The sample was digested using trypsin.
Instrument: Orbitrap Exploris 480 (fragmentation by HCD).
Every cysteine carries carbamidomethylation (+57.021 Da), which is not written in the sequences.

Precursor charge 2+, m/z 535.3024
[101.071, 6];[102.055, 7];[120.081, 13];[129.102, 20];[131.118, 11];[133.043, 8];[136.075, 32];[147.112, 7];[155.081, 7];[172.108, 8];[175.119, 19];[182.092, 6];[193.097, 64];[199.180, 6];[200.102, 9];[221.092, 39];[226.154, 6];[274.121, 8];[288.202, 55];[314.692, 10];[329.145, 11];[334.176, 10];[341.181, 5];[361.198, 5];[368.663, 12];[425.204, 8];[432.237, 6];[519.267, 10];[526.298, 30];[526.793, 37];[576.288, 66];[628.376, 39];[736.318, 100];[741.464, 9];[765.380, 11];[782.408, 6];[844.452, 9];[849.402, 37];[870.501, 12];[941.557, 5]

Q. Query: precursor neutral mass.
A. Mass (neutral) 1068.590 Da, computed as (m/z − 1.00728) × 2.

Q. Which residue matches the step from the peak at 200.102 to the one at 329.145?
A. The step is 129.043; glutamate (E) has residue mass 129.043 and matches it.

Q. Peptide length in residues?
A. A total of 9 residues.

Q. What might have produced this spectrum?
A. QAELPKDLR, very high, 99%

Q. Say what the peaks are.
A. 175.119 y1 | 288.202 y2 | 628.376 y5 | 314.692 y5^2+ | 741.464 y6 | 870.501 y7 | 200.102 b2 | 329.145 b3 | 782.408 b7 | 182.092 b2-18 | 425.204 b4-17 | 765.380 b7-17 | 101.071 a1 | 172.108 a2 | 526.298 parent-18^2+ | 526.793 parent-17^2+ | 341.181 internal PKD | 102.055 imm. E

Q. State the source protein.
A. Multifunctional fusion protein (secF, A0A6N2V0Y4, Bacteroides intestinalis), residues 345 to 353; it is shared, with other genes numbering 1.

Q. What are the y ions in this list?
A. y1, y2, y5, y6 and y7.

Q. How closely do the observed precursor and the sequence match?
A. Calculation gives m/z 535.3037, hence an error of -2.3 ppm.